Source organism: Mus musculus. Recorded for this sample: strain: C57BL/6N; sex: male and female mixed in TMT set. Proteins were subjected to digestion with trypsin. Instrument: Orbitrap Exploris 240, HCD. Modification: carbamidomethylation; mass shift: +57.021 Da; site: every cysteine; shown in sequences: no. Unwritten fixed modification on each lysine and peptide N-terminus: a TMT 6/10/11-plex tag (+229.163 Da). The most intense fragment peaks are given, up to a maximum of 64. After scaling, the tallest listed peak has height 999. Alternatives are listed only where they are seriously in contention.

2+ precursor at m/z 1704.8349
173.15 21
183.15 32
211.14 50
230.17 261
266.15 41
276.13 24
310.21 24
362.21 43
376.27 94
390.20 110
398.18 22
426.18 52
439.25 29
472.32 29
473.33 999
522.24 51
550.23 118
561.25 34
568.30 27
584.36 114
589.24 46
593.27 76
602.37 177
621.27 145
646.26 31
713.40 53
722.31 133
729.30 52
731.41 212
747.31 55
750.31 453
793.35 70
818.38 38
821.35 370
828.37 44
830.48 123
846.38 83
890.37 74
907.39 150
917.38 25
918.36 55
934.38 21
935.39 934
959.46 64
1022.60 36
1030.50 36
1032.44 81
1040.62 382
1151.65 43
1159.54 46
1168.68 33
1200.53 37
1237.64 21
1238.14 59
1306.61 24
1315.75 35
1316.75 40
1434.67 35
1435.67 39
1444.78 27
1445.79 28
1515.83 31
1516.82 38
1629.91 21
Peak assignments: 376.27 (y1 +K), 473.33 (y2 +P), 602.37 (y3 +E), 731.41 (y4 +E), 830.48 (y5 +V), 1040.62 (y7 +PL), 1168.68 (y8 +Q), 1315.75 (y9 +F), 1444.78 (y10 +E), 1515.83 (y11 +A), 1237.64 (y20++), 390.20 (b1 +C), 550.23 (b2 +C), 621.27 (b3 +A), 750.31 (b4 +E), 821.35 (b5 +A), 935.39 (b6 +N), 1032.44 (b7 +P), 1200.53 (b9 +PA), 584.36 (y3-H2O), 713.40 (y4-H2O), 1022.60 (y7-H2O), 1151.65 (y8-NH3), 917.38 (b6-H2O), 918.36 (b6-NH3), 362.21 (a1), 522.24 (a2), 593.27 (a3), 722.31 (a4), 793.35 (a5), 907.39 (a6), 183.15 (int PL-CO), 211.14 (int PL), 266.15 (int PPA), 276.13 (int FQ), 310.21 (int PLV), 426.18 (int PPAC), 439.25 (int PLVE), 568.30 (int PLVEE), 589.24 (int PPACY), 646.26 (int PPACYG), 230.17 (intact tag), 1238.14 (y20++ isotope), 1316.75 (y9 isotope), 1445.79 (y10 isotope), 1516.82 (y11 isotope)
Sequences that fit:
* CCAEANPPACYGTVLAEFQPLVEEPK [near certain, 99%]
Mods: only the fixed ones; Calculated mass: 3407.6606 Da; Error: -1.6 ppm; Bond coverage: 18 of 25; Protein: Albumin (Alb, P07724); Organism: Mus musculus; Stretches of unproven order: P8-A9, C10-L15, P20-L21